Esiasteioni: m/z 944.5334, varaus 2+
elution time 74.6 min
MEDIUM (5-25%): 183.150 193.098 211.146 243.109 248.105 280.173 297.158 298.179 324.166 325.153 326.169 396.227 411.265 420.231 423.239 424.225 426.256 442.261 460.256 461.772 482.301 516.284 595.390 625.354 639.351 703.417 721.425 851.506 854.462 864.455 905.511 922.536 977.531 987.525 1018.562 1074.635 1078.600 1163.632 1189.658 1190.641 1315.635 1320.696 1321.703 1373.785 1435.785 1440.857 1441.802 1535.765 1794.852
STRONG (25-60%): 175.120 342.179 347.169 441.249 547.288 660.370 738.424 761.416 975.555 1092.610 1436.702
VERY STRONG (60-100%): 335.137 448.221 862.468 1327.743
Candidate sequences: {"[Carbamidomethyl]-YNIIPVLSDILQESVK": "25%", "PGESSHLRRVPRPFPR": "5%"}
More than one sequence is compatible with the scan.
Explained peaks for the leading candidate: 193.098 a1+; 335.137 b2+; 420.231 a3+; 448.221 b3+; 1018.562 y9+; 1327.743 y12+; 1440.857 y13+

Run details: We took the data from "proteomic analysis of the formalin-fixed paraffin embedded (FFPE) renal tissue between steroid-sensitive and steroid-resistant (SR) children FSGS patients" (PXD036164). In terms of species, the sample is from Homo sapiens. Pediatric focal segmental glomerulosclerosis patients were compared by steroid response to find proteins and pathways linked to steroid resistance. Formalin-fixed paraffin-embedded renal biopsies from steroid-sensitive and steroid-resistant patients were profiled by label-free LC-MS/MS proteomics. Proteins were subjected to digestion with trypsin. Recorded with HCD fragmentation (instrument: Q Exactive HF).